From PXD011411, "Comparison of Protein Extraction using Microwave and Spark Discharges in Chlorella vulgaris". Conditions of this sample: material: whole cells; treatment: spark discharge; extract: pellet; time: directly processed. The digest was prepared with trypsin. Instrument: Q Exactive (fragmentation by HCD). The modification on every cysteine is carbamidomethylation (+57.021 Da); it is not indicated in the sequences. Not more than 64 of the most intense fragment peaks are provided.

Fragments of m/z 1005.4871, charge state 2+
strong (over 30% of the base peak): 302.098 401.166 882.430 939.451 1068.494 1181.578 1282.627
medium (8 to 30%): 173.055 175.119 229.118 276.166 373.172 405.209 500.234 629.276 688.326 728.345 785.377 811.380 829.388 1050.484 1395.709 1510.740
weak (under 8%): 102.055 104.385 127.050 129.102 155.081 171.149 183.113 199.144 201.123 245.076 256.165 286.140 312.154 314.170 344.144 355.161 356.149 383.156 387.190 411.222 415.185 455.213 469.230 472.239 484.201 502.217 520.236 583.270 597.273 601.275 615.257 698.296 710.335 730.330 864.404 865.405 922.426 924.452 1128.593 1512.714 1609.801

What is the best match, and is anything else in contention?
GDEVVDLTIEGPPPADETR (prob. 99%)

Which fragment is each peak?
- 175.119: y1
- 276.166: y2
- 405.209: y3
- 520.236: y4
- 688.326: y6
- 785.377: y7
- 882.430: y8
- 939.451: y9
- 1068.494: y10
- 1181.578: y11
- 1282.627: y12
- 1395.709: y13
- 1510.740: y14
- 1609.801: y15
- 173.055: b2
- 302.098: b3
- 401.166: b4
- 500.234: b5
- 615.257: b6
- 728.345: b7
- 829.388: b8
- 865.405: y8-NH3
- 922.426: y9-NH3
- 1050.484: y10-H2O
- 383.156: b4-H2O
- 710.335: b7-H2O
- 811.380: b8-H2O
- 373.172: a4
- 472.239: a5
- 155.081: internal GP
- 171.149: internal VV-CO
- 199.144: internal VV
- 201.123: internal EV-CO
- 229.118: internal EV
- 245.076: internal DE
- 314.170: internal VVD
- 344.144: internal DEV
- 102.055: Imm-E

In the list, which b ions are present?
b2, b3, b4, b5, b6, b7 and b8.